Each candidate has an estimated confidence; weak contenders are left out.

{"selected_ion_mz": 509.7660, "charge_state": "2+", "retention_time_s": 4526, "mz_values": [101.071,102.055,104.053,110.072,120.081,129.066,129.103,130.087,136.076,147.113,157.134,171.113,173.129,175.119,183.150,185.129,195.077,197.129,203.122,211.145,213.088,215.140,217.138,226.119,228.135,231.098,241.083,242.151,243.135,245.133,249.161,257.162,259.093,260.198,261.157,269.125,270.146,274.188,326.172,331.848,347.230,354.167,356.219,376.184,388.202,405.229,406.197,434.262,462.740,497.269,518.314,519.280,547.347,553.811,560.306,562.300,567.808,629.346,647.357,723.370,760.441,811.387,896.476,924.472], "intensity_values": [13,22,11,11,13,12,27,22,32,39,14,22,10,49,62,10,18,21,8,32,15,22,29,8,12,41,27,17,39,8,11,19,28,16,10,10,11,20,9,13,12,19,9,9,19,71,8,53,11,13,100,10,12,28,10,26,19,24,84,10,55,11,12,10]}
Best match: EELEIMVR
Chance of being right: 0.99
Modifications: none
Monoisotopic mass: 1017.5165 Da
Share of listed intensity explained: 48%
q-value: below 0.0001
Measured neutral mass: 1017.517 Da
Stretches of unproven order: none
Peak identities:
m/z 102.055: a1
m/z 104.053: M immonium
m/z 175.119: y1
m/z 215.140: internal EL-CO
m/z 217.138: internal IM-CO
m/z 231.098: a2
m/z 241.083: b2-H2O
m/z 243.135: internal EL
m/z 245.133: internal IM
m/z 257.162: y2-NH3
m/z 259.093: b2
m/z 274.188: y2
m/z 354.167: b3-H2O
m/z 356.219: internal LEI
m/z 388.202: y3-NH3
m/z 405.229: y3
m/z 518.314: y4
m/z 629.346: y5-H2O
m/z 647.357: y5
m/z 760.441: y6

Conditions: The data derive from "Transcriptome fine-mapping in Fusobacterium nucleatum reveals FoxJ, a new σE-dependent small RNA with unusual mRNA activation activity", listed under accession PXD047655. The biological material was derived from Fusobacterium nucleatum subsp. nucleatum ATCC 23726. Sample details: strain: ATCC 23726; material: cells; genome: NZ_CP028109.1. The protease used was trypsin. Fragmentation by HCD; spectra measured on Orbitrap Fusion.